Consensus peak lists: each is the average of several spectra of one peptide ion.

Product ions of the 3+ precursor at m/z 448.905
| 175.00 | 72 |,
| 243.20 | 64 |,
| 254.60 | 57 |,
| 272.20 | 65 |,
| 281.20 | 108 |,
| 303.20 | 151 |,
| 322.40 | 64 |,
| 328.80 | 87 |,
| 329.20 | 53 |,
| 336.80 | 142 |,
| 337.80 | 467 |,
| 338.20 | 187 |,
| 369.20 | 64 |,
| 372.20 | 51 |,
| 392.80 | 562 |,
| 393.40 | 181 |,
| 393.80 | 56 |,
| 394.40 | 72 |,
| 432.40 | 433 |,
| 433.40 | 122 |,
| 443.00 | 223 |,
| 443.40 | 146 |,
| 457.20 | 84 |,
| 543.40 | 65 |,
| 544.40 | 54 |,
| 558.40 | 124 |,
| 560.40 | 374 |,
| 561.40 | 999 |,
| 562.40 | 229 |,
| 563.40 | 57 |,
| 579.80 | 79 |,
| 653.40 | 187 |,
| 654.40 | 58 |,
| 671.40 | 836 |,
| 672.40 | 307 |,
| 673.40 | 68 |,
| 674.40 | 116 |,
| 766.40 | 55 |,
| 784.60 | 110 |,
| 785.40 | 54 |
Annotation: 175.00 (y1+ +R) | 303.20 (y2+ +Q) | 432.40 (y3+ +E) | 561.40 (y4+ +E) | 281.20 (y4++) | 674.40 (y5+ +L) | 337.80 (y5++) | 579.80 (y9++) | 558.40 (b5+) | 671.40 (b6+ +I) | 784.60 (b7+ +L) | 392.80 (b7++) | 457.20 (b8++ +E) | 543.40 (y4-H2O+) | 328.80 (y5-H2O++) | 653.40 (b6-H2O+) | 443.00 (precursor-H2O+++) | 433.40 (y3+ M+1) | 562.40 (y4+ M+1) | 654.40 (b6-H2O+ M+1) | 672.40 (b6+ M+1) | 785.40 (b7+ M+1)
What it could be:
  VSIEEILEEQR: 0.99
Elemental formula: C57H97N15O22; Share of listed intensity explained: 75%; Backbone bonds with an ion: 7 of 10

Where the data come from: Species of origin: Danio rerio. Fragmented using CID. Fragment m/z values are accurate only to about 0.5.